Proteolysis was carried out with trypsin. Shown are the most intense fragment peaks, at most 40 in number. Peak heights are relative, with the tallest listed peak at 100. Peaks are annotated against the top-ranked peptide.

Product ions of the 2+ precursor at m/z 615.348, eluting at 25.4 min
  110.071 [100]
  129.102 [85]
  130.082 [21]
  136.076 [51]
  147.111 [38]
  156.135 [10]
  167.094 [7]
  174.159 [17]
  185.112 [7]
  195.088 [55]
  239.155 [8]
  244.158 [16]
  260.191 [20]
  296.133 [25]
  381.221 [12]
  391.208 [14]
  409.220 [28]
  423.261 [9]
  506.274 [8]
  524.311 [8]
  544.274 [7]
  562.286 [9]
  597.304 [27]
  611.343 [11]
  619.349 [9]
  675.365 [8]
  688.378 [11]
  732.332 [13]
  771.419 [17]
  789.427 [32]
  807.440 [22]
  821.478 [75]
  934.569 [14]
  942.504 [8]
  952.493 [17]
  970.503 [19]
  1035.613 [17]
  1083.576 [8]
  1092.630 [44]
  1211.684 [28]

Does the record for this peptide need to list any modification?
No.

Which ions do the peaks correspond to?
H immonium 110.07, y1-H2O 129.10, Y immonium 136.08, y1 147.11, a2 167.09, b2 195.09, b3 296.13, b4-H2O 391.21, b4 409.22, y3 423.26, b5 506.27, y4 524.31, int PLSTY 562.29, y5 611.34, b6 619.35, b7-H2O 688.38, b8-H2O 789.43, b8 807.44, y7 821.48, y8 934.57, a9 942.50, b9-H2O 952.49, b9 970.50, y9 1035.61, b10 1083.58, y10 1092.63

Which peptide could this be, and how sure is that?
HGTIPLSTYLK
Confidence in the match: 0.99

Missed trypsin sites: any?
It has none.

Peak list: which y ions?
y1, y3, y4, y5, y7, y8, y9 and y10.

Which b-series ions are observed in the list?
b2, b3, b4, b5, b6, b8, b9 and b10.